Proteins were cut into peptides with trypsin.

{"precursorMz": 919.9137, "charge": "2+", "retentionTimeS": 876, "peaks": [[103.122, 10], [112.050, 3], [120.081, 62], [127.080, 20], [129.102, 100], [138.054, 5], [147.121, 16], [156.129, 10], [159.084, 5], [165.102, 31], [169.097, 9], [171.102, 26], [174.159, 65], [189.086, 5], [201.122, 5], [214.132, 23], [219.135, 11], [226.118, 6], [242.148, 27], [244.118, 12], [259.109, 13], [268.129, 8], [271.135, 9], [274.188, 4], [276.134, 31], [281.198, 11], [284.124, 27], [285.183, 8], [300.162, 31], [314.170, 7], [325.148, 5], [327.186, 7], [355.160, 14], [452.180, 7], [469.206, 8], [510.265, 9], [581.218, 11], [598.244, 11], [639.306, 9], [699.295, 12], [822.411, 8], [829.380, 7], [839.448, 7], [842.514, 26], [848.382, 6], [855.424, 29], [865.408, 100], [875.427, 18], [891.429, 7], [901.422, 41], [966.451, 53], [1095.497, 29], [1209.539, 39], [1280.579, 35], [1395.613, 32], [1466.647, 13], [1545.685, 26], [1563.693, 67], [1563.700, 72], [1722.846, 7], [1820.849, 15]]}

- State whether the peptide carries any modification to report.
  No.

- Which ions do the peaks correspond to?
  510.265 = y4 | 639.306 = y5 | 865.408 = y7 | 966.451 = y8 | 1095.497 = y9 | 1209.539 = y10 | 1280.579 = y11 | 1395.613 = y12 | 1466.647 = y13 | 1563.693 = y14 | 276.134 = b2 | 848.382 = y7-NH3 | 1545.685 = y14-H2O | 259.109 = b2-NH3 | 284.124 = int PAD | 355.160 = int PADA | 469.206 = int PADAN | 598.244 = int PADANE | 120.081 = imm F

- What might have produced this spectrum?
  FQPADANETPEETYAR
Confidence: very high
Not ruled out: none close

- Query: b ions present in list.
  b2.

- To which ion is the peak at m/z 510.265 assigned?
  The peak at m/z 510.265 belongs to y4, i.e. the last 4 residues (TYAR), charge 1+.

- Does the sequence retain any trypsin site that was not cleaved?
  It has none.

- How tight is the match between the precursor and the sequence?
  The calculated m/z comes out at 919.9132, for an error of +0.5 ppm.